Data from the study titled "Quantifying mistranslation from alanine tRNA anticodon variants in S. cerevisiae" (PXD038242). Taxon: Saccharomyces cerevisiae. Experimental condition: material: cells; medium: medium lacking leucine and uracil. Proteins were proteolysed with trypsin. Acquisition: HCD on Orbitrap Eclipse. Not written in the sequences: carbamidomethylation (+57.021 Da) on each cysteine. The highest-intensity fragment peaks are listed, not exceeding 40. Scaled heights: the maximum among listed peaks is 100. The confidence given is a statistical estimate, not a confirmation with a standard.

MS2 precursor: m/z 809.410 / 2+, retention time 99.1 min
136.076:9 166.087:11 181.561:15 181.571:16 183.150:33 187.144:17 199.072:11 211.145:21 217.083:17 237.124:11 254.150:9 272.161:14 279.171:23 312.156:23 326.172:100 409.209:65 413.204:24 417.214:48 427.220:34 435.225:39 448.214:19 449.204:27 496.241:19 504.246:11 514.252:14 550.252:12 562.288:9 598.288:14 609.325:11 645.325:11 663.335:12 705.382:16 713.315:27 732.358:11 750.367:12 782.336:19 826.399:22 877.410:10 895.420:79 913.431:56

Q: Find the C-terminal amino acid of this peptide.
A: Phenylalanine, i.e. F.

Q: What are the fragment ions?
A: 326.17 -> int(PID); 895.42 -> b7-H2O; 913.43 -> b7; 417.21 -> b3-H2O; 435.23 -> b3; 427.22 -> int(PIDT); 183.15 -> int(PI-CO); 713.32 -> b5; 449.20 -> int(K[Acetyl]YD); 413.20 -> int(DLSP); 279.17 -> y2; 826.40 -> b6; 211.15 -> int(PI); 448.21 -> b7-H2O 2+; 217.08 -> int(DT); 705.38 -> y6; 272.16 -> int(TK[Acetyl]); 598.29 -> b4; 550.25 -> int(TK[Acetyl]YD); 166.09 -> y1; 237.12 -> a2; 199.07 -> int(DT-H2O); 562.29 -> b9 2+; 136.08 -> imm. Y; 254.15 -> int(TK[Acetyl]-H2O)

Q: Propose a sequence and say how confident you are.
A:
#1 YTK[Acetyl]YDLSPIDTLF | probable